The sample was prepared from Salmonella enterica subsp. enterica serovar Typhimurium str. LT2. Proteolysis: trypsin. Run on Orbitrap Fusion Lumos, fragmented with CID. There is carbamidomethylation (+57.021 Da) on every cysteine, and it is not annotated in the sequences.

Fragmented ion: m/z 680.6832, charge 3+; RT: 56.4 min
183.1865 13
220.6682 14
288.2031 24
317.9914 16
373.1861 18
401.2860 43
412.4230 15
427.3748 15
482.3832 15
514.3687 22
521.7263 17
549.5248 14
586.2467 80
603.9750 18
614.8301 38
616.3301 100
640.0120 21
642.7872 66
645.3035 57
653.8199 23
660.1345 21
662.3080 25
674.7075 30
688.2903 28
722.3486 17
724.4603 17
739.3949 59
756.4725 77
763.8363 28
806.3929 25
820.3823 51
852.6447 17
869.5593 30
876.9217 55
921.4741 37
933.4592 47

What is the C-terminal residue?
R, that is, arginine.

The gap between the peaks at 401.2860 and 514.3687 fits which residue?
The interval measures 113.0827 and matches leucine or isoleucine (L/I), residue mass 113.0841.

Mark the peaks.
{"288.2031": "y2+", "401.2860": "y3+", "514.3687": "y4+", "756.4725": "y6+", "869.5593": "y7+", "688.2903": "b6+", "521.7263": "b9++", "586.2467": "b10++", "642.7872": "b11++", "763.8363": "b13++", "820.3823": "b14++", "876.9217": "b15++", "933.4592": "b16++"}

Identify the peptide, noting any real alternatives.
AGYHCVPQEEINQILLR
Confidence: 0.99

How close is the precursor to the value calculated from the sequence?
The theoretical m/z is 680.6826, which gives an error of +0.9 ppm.